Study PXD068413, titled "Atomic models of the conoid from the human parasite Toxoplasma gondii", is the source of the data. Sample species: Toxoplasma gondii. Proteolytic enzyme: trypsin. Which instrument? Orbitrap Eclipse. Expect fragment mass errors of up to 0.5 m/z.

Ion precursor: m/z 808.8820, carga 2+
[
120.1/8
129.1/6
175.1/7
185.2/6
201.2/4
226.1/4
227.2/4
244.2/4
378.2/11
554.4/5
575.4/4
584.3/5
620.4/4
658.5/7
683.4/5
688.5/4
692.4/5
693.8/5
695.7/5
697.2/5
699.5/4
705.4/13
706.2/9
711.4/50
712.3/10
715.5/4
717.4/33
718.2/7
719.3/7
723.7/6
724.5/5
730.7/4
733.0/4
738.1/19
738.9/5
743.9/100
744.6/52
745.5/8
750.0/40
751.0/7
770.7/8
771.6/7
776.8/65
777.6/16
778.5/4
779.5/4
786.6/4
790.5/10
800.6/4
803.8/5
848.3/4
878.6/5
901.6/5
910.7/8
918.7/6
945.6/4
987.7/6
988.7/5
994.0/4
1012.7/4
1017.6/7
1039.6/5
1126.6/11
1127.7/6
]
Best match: FDDLSENLEHLER, probability 0.90
Formula: C69H105N19O26
Calculated monoisotopic mass: 1615.7478 Da
Error: +1.0 ppm
Matched intensity: 8%
Cleavages seen: 6 of 12
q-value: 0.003
Source protein: Thioredoxin, putative (TGME49_216510, S8EQ99)
Organism: Toxoplasma gondii
Explained peaks: [(175.1, "y1"), (378.2, "b3"), (554.4, "y4"), (620.4, "y10++"), (683.4, "y5"), (1039.6, "y8"), (1126.6, "y9"), (1127.7, "y9 M+1")]